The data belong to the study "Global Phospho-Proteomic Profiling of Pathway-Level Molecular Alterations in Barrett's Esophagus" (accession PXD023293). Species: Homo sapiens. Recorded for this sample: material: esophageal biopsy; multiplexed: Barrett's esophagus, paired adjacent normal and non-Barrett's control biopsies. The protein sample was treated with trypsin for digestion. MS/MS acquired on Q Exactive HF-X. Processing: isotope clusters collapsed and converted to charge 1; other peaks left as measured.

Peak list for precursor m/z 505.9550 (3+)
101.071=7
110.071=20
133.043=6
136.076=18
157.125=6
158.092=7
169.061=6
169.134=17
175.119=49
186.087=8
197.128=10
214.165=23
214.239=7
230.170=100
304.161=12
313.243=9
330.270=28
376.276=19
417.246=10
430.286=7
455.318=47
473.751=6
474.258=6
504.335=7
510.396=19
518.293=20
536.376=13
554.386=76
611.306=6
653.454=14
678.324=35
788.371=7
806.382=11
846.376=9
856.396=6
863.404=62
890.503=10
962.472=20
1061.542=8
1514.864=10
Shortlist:
* K(tmt)PVVGQC(cam)TIER (confidence 99%)
Mods: a TMT 6/10/11-plex tag on K1 and carbamidomethylation on C7
Elemental formula: C62[13C]4H115N18[15N]O19S
Monoisotopic mass: 1514.8442 Da
Intensity explained: 76%
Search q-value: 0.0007
Source protein: Myoferlin (MYOF, Q9NZM1)
Protein positions: 1386-1396
Protein's organism: Homo sapiens
Ions assigned: 101.07 = immonium Q; 133.04 = immonium C(cam); 158.09 = y1-NH3; 169.13 = internal PV-CO; 175.12 = y1; 186.09 = internal GQ; 197.13 = internal PV; 230.17 = tag ion; 304.16 = y2; 330.27 = a1; 417.25 = y3; 455.32 = b2; 518.29 = y4; 536.38 = b3-H2O; 554.39 = b3; 653.45 = b4; 678.32 = y5; 788.37 = y6-H2O; 806.38 = y6; 846.38 = y7-NH3; 863.40 = y7; 962.47 = y8; 1061.54 = y9